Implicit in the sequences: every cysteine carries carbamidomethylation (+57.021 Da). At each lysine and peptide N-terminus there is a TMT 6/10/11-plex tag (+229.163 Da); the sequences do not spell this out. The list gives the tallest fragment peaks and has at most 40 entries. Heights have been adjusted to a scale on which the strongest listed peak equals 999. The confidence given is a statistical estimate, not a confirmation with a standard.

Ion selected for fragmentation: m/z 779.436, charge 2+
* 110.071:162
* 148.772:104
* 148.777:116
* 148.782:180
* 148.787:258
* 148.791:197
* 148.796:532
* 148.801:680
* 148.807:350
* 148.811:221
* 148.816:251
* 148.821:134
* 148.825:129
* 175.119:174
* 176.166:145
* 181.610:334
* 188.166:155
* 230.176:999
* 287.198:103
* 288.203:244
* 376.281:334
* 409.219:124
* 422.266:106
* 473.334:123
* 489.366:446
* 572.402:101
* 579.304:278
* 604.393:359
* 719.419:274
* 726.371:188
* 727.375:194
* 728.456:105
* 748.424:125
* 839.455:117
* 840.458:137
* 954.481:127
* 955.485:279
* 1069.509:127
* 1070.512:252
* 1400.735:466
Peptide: GYEFIN[Deamidated]DIK
Conf.: near certain
Formula: C67[13C]8H114N12[15N]2O21; Calculated monoisotopic mass: 1556.8492 Da; Explained intensity: 25%; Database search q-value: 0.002; Neutral mass: 1556.857 Da; Residues whose order the peaks leave open: Y2-E3
Assignments: 287.198 (b1), 376.281 (y1), 422.266 (a2), 489.366 (y2), 579.304 (b3), 604.393 (y3), 719.419 (y4), 726.371 (b4), 839.455 (b5), 954.481 (b6), 1069.509 (b7)

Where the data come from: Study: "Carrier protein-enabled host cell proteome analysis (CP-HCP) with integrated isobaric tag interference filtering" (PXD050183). Organism: Escherichia coli. The sample: strain: DH5-alpha; material: cell lysate digest; medium: LB broth. Digestion: trypsin. Spectra from Orbitrap Fusion, fragmentation method HCD.